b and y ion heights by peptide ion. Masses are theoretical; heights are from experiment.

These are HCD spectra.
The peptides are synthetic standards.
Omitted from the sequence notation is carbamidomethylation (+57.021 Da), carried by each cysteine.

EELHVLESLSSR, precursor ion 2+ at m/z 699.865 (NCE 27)
259.092|160[b2] 262.151|30[y2] 349.183|80[y3] 372.177|30[b3] 462.267|50[y4] 509.235|470[b4] 514.280|739[y9++] 549.299|250[y5]
570.822|420[y10++] 608.304|410[b5] 635.344|70[y11++] 678.342|360[y6] 721.388|120[b6] 791.426|999[y7] 850.430|60[b7] 890.494|619[y8]
937.463|10[b8] 1027.553|180[y9] 1050.547|10[b9] 1140.637|40[y10]

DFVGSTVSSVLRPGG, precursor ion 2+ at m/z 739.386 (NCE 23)
230.114|999[y3] 263.103|709[b2] 362.171|340[b3] 386.215|480[y4] 419.193|200[b4] 499.299|350[y5] 506.225|110[b5] 558.804|20[y12++]
598.367|170[y6] 607.272|80[b6] 608.338|310[y13++] 624.833|170[b12++] 681.872|20[y14++] 685.399|300[y7] 701.870|20[b14++] 706.341|130[b7]
772.431|989[y8] 793.373|70[b8] 871.500|360[y9] 880.405|20[b9] 972.547|260[y10] 979.473|20[b10] 1059.579|170[y11] 1092.557|50[b11]
1116.601|609[y12] 1215.669|60[y13] 1248.658|480[b12]

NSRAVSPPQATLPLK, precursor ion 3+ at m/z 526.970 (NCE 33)
147.113|170[y1] 260.197|40[y2] 308.164|40[b6++] 356.690|250[b7++] 357.250|500[y3] 358.183|50[b3] 405.217|80[b8++] 429.220|40[b4]
434.269|150[y8++] 469.246|10[b9++] 470.334|70[y4] 482.795|330[y9++] 528.289|170[b5] 615.321|999[b6] 642.419|260[y6] 712.374|10[b7]
770.477|130[y7] 867.530|400[y8] 937.485|20[b9] 964.583|40[y9]

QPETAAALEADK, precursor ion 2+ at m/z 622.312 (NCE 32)
147.113|270[y1] 226.119|90[b2] 262.140|370[y2] 333.177|519[y3] 355.161|100[b3] 462.219|360[y4] 558.283|60[y11++] 575.304|380[y5]
646.341|599[y6] 669.320|10[b7] 717.378|999[y7] 788.415|569[y8] 889.463|300[y9] 982.484|20[b10] 1018.505|280[y10] 1097.511|40[b11]
1115.558|20[y11]

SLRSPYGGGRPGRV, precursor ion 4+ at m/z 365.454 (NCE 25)
201.123|20[b2] 222.632|30[b4++] 271.158|160[b5++] 321.196|10[y6++] 339.186|90[y10+++] 349.706|60[y7++] 352.690|10[b6++] 357.224|30[b3]
378.217|999[y8++] 420.230|270[y12+++] 428.262|50[y4] 444.257|150[b4] 457.925|130[y13+++] 459.749|210[y9++] 508.275|20[y10++]

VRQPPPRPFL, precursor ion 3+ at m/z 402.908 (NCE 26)
132.102|100[y1] 192.621|50[b3++] 241.148|80[b4++] 256.177|60[b2] 279.170|10[y2] 289.674|30[b5++] 363.719|40[y6++] 376.223|30[y3]
384.235|949[b3] 412.245|30[y7++] 416.251|100[b7++] 464.777|40[b8++] 481.288|40[b4] 532.324|50[y4] 538.312|490[b9++] 554.325|30[y9++]
629.377|999[y5] 726.430|220[y6]

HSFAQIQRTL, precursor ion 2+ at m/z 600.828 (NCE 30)
132.102|50[y1] 225.098|909[b2] 342.677|30[b6++] 372.167|170[b3] 389.251|100[y3] 443.204|110[b4] 484.757|140[b8++] 517.309|200[y4]
532.298|30[y9++] 535.281|230[b9++] 571.262|70[b5] 630.393|180[y5] 684.346|100[b6] 758.452|240[y6] 812.405|50[b7] 829.489|549[y7]
976.557|819[y8] 1063.589|999[y9]

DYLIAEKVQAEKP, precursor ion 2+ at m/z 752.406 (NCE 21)
116.071|230[y1] 244.166|350[y2] 279.098|180[b2] 373.208|60[y3] 392.182|689[b3] 444.245|80[y4] 505.266|310[b4] 556.819|160[y10++]
572.304|100[y5] 576.303|150[b5] 613.361|180[y11++] 630.827|110[b11++] 671.372|70[y6] 694.875|999[b12++] 705.345|130[b6] 799.467|130[y7]
928.510|130[y8] 932.509|180[b8] 999.547|400[y9] 1060.567|230[b9] 1112.631|60[y10] 1131.604|190[b10] 1260.647|709[b11] 1388.778|140[y12]

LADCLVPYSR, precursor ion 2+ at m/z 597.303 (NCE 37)
175.119|80[y1] 185.128|130[b2] 262.151|30[y2] 300.155|90[b3] 425.214|30[y3] 460.186|60[b4] 505.242|150[y8++] 522.267|999[y4]
573.270|20[b5] 621.336|370[y5] 734.420|230[y6] 894.450|190[y7] 1009.477|230[y8] 1080.514|90[y9]

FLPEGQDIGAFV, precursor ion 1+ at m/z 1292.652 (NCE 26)
261.160|20[b2] 506.297|10[y5] 621.324|10[y6] 672.335|80[b6] 749.383|20[y7] 787.362|110[b7] 806.404|40[y8] 900.446|260[b8]
957.468|70[b9] 1028.505|280[b10] 1032.500|999[y10] 1145.584|20[y11] 1175.573|200[b11]

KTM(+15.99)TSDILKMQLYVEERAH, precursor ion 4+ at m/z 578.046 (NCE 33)
156.077|614[y1] 192.111|36[y3++] 227.114|48[y2] 230.150|24[b2] 256.632|144[y4++] 321.154|120[y5++] 340.650|12[b6++] 370.688|217[y6++]
377.185|36[b3] 383.215|108[y3] 389.203|24[b10+++] 452.220|108[y7++] 468.575|60[y11+++] 478.233|36[b4] 506.270|24[y12+++] 508.762|60[y8++]
512.258|421[y4] 543.964|36[y13+++] 565.265|36[b5] 572.791|60[y9++] 582.307|24[y14+++] 583.301|108[b10++] 611.317|12[y15+++] 638.311|144[y10++]
641.300|999[y5] 647.331|253[b11++] 680.292|253[b6] 695.024|48[b17+++] 702.359|193[y11++] 703.873|193[b12++] 718.703|24[b18+++] 740.369|662[y6]
758.901|60[y12++] 785.404|48[b13++] 793.376|169[b7] 815.443|12[y13++] 903.432|217[y7] 906.460|181[b8] 916.472|12[y15++] 966.996|36[y16++]
1016.516|84[y8] 1034.555|24[b9] 1144.575|24[y9] 1275.615|12[y10]

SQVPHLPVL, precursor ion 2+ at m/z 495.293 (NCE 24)
132.102|260[y1] 216.098|999[b2] 231.170|40[y2] 315.166|300[b3] 328.223|140[y3] 331.685|30[b6++] 380.211|120[b7++] 387.747|10[y7++]
412.219|30[b4] 429.745|260[b8++] 441.307|50[y4] 451.777|20[y8++] 549.278|30[b5] 578.366|60[y5] 662.362|200[b6] 675.419|729[y6]
759.415|60[b7] 774.487|589[y7] 858.483|400[b8]

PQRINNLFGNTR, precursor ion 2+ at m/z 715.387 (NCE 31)
175.119|220[y1] 226.119|130[b2] 276.167|40[y2] 362.198|10[b6++] 382.220|160[b3] 390.210|20[y3] 418.741|30[b7++] 447.231|100[y4]
495.304|30[b4] 577.807|40[b10++] 594.299|170[y5] 602.831|100[y10++] 609.347|40[b5] 628.331|30[b11++] 666.860|70[y11++] 707.383|999[y6]
723.390|70[b6] 821.426|80[y7] 836.474|90[b7] 935.469|140[y8] 983.542|100[b8] 1040.564|50[b9] 1048.553|200[y9] 1154.607|80[b10]
1255.654|50[b11]

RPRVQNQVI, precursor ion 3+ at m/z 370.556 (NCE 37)
132.102|400[y1] 205.635|110[b3++] 254.161|90[b2] 255.169|100[b4++] 319.198|280[b5++] 376.220|999[b6++] 440.249|490[b7++] 509.331|130[b4]
751.432|150[b6]